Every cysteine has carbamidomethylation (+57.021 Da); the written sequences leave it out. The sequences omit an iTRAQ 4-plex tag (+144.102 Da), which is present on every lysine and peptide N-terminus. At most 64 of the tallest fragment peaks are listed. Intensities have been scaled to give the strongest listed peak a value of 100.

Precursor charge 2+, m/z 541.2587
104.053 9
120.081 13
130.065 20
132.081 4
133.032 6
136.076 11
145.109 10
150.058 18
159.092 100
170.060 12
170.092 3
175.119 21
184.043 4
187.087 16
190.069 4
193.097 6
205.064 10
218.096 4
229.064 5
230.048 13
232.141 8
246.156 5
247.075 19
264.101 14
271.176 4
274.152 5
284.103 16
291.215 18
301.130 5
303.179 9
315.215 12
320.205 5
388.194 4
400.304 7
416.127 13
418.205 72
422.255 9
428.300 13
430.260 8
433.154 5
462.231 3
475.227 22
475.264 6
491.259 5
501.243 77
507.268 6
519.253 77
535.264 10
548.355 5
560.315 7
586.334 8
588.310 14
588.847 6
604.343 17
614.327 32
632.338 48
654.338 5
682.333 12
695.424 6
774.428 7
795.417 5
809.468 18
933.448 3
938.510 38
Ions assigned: imm. M 104.053; whole tag 145.109; y1 150.058; imm. W 159.092; b1 232.141; y2-NH3 247.075; y2 264.101; int(WN) 301.130; b2 303.179; b3 418.205; y3-NH3 433.154; a4 491.259; b4-H2O 501.243; b4 519.253; a5 604.343; b5-H2O 614.327; b5 632.338
Proposed sequence: SADTLWNM
How sure: confident
Mods: only the fixed ones | Formula: C44[13C]3H72N11[15N]O15S | Precursor mass error: -0.3 ppm | Explained intensity: 54% | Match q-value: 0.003 | Protein's organism: Mus musculus | Peptide ends: one end was not made by the enzyme

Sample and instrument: Sampled organism(s): Mus musculus. Sample conditions: material: sperm; itraq mix: Cmtm4 knockout and wild type. The proteins underwent trypsin digestion. Note that the instrument was Q Exactive.